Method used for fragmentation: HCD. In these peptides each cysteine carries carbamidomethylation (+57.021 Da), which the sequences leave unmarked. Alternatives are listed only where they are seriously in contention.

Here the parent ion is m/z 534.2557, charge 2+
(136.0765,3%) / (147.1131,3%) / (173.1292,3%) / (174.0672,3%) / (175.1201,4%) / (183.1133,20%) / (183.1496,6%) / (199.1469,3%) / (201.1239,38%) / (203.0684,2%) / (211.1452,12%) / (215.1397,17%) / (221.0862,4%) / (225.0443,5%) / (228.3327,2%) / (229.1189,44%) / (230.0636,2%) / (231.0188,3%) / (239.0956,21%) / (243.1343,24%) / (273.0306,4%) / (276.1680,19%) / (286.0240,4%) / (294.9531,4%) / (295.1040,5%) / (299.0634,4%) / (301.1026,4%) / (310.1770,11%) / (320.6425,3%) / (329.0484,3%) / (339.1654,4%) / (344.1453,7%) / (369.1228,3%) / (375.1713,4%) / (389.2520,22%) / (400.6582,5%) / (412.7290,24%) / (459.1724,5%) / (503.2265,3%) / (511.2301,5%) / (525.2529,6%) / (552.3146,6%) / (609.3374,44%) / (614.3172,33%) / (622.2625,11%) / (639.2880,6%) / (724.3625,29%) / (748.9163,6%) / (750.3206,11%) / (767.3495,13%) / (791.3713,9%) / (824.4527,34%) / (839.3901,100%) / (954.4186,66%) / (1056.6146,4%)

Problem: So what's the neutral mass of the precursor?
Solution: 1066.497 Da; that is (m/z − 1.00728) times 2.

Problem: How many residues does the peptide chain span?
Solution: The peptide has 9 residues.

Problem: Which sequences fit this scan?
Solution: LDN[Deamidated]DGYITR, probability 99%

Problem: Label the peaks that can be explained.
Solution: Imm-Y (136.0765), y1 (175.1201), a2 (201.1239), internal IT (215.1397), b2 (229.1189), y2 (276.1680), b3 (344.1453), y3 (389.2520), b4 (459.1724), precursor-H2O^2+ (525.2529), y4 (552.3146), y5 (609.3374), y6 (724.3625), y7 (839.3901), y8 (954.4186)